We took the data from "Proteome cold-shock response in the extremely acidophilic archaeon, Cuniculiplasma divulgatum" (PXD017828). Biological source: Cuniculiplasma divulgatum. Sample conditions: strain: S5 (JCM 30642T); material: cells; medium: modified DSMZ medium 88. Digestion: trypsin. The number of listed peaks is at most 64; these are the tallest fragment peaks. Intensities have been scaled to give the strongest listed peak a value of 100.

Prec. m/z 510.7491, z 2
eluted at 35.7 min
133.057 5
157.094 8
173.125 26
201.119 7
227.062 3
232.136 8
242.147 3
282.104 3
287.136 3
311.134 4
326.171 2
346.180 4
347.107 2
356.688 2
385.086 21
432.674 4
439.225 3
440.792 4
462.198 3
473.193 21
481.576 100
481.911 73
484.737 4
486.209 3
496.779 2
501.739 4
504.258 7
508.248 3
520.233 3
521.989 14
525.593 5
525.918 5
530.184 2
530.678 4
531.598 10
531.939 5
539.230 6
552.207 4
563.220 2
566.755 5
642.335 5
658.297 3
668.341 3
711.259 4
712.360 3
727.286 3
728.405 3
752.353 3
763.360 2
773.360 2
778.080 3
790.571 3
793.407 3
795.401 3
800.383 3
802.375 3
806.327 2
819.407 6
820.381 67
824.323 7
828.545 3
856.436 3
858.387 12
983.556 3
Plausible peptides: {"TVGSITDDGR": "highly likely"}
Monoisotopic mass: 1019.4884 Da
Explained intensity: 21%
Bond coverage: 4 of 9
Order not shown by the fragments: T1-V2, S4-T6, G9-R10
Fragment matches: 173.125 a2, 232.136 y2, 462.198 y4, 501.739 p-H2O++, 763.360 y7, 802.375 y8-H2O, 820.381 y8